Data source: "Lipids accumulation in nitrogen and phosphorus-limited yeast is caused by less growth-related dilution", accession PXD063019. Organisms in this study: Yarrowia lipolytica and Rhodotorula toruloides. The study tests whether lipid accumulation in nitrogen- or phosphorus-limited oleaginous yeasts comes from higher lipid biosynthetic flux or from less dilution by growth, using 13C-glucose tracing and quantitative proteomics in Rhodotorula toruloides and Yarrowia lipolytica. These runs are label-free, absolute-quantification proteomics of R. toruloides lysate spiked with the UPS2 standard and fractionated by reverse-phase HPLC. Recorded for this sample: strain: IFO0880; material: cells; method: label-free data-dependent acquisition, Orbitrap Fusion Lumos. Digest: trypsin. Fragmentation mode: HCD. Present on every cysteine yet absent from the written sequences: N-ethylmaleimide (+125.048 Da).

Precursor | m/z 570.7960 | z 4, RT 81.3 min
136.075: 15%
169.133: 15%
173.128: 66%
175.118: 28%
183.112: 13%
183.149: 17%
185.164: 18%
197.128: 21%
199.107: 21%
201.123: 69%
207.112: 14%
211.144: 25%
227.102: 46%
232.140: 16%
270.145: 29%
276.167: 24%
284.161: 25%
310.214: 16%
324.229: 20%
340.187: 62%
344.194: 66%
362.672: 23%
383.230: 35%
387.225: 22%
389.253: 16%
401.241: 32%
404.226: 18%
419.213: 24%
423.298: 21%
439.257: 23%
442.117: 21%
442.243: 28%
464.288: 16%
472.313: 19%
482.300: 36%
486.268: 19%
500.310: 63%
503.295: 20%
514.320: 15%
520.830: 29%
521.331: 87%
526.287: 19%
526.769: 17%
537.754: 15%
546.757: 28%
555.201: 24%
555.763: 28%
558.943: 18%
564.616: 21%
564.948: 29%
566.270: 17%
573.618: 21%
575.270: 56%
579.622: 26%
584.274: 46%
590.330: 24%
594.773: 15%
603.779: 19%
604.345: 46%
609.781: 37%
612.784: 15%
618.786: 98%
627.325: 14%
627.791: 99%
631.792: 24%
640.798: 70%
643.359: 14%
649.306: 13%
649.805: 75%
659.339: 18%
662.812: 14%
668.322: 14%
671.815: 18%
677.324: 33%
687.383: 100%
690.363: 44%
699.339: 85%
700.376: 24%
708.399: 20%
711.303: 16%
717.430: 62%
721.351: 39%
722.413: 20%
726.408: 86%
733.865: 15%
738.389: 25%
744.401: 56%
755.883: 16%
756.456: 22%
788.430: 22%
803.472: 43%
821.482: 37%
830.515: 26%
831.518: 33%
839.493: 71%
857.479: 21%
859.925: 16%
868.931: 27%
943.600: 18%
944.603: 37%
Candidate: LSTVVPELVSGSADLTPSNLTR with an aluminium ion in place of three protons (+23.958 Da) (unlocalised) - fairly high
Matched peaks:
  175.118 y1
  276.167 y2
  389.253 y3
  503.295 y4
  590.330 y5
  687.383 y6
  344.194 y6++
  788.430 y7
  671.815 y13++
  721.351 y14++
  201.123 b2
  401.241 b4
  500.310 b5
  726.408 b7
  839.493 b8
  486.268 y4-NH3
  662.812 y13-H2O++
  183.112 b2-H2O
  284.161 b3-H2O
  383.230 b4-H2O
  482.300 b5-H2O
  708.399 b7-H2O
  821.482 b8-H2O
  173.128 a2
  472.313 a5
  340.187 internal PEL
  387.225 internal STVV
  439.257 internal VPEL
  526.287 internal PELVS